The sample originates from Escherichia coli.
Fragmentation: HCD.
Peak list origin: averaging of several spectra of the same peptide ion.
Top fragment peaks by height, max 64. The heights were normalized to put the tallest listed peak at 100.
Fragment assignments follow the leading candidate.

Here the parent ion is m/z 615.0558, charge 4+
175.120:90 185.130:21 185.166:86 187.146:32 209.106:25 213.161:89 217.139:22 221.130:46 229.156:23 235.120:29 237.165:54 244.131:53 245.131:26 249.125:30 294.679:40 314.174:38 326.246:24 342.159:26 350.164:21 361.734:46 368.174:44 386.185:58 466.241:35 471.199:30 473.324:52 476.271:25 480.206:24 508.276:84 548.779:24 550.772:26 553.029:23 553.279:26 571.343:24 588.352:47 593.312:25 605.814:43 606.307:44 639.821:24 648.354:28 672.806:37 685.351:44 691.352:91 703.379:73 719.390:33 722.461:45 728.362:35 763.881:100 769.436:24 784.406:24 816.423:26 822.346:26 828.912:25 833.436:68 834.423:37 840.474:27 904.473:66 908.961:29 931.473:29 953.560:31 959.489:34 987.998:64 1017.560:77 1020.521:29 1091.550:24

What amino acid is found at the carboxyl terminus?
Arginine [R].

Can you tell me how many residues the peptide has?
22 residues in total.

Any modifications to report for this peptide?
No.

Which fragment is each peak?
175.120 [y1] | 473.324 [y4] | 237.165 [y4++] | 588.352 [y5] | 294.679 [y5++] | 703.379 [y6] | 834.423 [y7] | 931.473 [y8] | 466.241 [y8++] | 908.961 [y16++] | 606.307 [y16+++] | 959.489 [y17++] | 987.998 [y18++] | 691.352 [y19+++] | 553.029 [y20++++] | 249.125 [b2] | 386.185 [b3] | 728.362 [b13++] | 763.881 [b14++] | 368.174 [b3-H2O] | 221.130 [a2] | 235.120 [internal HP] | 314.174 [internal IEA] | 553.279 [y20++++ M+1]

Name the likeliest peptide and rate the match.
FTHPGTGEVMRIEAPMDDGLKR (99%)